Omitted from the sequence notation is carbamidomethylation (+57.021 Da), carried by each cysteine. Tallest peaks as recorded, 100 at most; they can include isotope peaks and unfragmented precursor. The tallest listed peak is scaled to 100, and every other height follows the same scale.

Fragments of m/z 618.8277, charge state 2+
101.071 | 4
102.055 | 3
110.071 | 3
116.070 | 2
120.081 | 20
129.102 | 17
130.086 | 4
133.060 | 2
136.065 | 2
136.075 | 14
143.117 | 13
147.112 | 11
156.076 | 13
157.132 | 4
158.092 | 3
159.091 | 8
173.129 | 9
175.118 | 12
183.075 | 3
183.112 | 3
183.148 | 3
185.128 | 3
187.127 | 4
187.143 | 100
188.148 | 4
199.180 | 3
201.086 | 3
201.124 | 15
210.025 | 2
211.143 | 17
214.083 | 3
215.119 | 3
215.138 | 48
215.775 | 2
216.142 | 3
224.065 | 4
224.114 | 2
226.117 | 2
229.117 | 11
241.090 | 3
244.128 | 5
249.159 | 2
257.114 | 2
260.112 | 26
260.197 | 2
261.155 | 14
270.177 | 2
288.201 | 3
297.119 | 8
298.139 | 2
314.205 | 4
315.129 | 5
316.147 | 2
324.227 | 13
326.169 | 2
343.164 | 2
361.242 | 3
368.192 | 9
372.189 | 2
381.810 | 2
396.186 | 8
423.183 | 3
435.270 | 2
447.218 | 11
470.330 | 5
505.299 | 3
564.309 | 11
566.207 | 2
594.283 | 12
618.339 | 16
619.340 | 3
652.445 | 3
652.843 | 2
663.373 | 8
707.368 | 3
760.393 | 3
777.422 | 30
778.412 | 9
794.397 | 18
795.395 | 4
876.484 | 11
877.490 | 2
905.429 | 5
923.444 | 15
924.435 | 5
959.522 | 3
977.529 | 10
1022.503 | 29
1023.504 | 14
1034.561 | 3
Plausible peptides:
- TIVESLFGENK [confident]
Formula: C55H89N13O19
Theoretical neutral mass: 1235.6398 Da
Matched intensity: 52%
Bond coverage: 8 of 10
Observed mass: 1235.641 Da
Ion assignments: immonium E 102.055, immonium F 120.081, y1-H2O 129.102, y1-NH3 130.086, y1 147.112, int SL-CO 173.129, int SL-H2O 183.112, a2 187.143, a2+i 188.148, int SL 201.124, b2 215.138, b2+i 216.142, int VE 229.117, y2-NH3 244.128, y2 261.155, int VES-H2O 298.139, b3 314.205, int VES 316.147, y3-H2O 372.189, y4 447.218, y5 594.283, y6 707.368, y7 794.397, y7+i 795.395, y8-H2O 905.429, y8 923.444, y9 1022.503, y9+i 1023.504

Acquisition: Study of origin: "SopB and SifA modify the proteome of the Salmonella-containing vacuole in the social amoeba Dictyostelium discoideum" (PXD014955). Species in the dataset: Dictyostelium discoideum and Salmonella enterica subsp. enterica serovar Typhimurium str. 14028S. Enzymatic digestion was performed using trypsin. Instrument used: Q Exactive. Fragmentation used: HCD.